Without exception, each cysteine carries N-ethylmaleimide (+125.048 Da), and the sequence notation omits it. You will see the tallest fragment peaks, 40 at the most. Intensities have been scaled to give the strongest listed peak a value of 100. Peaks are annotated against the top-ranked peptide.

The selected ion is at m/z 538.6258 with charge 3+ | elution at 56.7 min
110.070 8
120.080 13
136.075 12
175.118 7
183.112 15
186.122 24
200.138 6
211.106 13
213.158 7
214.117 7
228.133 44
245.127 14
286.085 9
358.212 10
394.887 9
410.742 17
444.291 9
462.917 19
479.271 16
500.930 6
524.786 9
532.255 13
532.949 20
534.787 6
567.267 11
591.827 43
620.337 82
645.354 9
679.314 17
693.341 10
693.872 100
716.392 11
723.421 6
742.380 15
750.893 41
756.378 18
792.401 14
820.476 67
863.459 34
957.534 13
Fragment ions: y1 +R 175.118; y4 +GVL 444.291; y7 +AAH 723.421; y8 +P 820.476; y8++ 410.742; y9 +H 957.534; y9++ 479.271; y11++ +PQ 591.827; y12++ +G 620.337; y13++ +F 693.872; y13+++ 462.917; y14++ +N 750.893; y14+++ 500.930; b2 +LN 228.133; y10-NH3++ 534.787; y14-NH3++ 742.380; b2-NH3 211.106; a2 200.138; prec-NH3+++ 532.949; int VL 213.158; imm(H) 110.070; imm(F) 120.080
Plausible peptides:
1. LNFGPQHPAAHGVLR: 85%
2. INFGPQHPAAHGVLR: 10%
These differ only by I and L, which have the same mass.
Precursor error: -1.9 ppm
Neutral mass: 1612.856 Da
Residues whose order the peaks leave open: P5-Q6, A9-H11, G12-L14

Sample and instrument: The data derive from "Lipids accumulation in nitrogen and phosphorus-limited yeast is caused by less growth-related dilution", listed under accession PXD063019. Species in the dataset: Yarrowia lipolytica and Rhodotorula toruloides. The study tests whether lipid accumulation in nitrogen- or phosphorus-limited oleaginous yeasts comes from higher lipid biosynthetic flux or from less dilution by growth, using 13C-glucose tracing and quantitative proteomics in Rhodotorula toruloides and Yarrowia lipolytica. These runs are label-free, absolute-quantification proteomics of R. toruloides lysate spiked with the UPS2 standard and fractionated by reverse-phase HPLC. Experimental condition: strain: IFO0880; material: cells; method: label-free data-dependent acquisition, Orbitrap Fusion Lumos. Peptides were produced with trypsin as the protease. The data were collected using HCD fragmentation.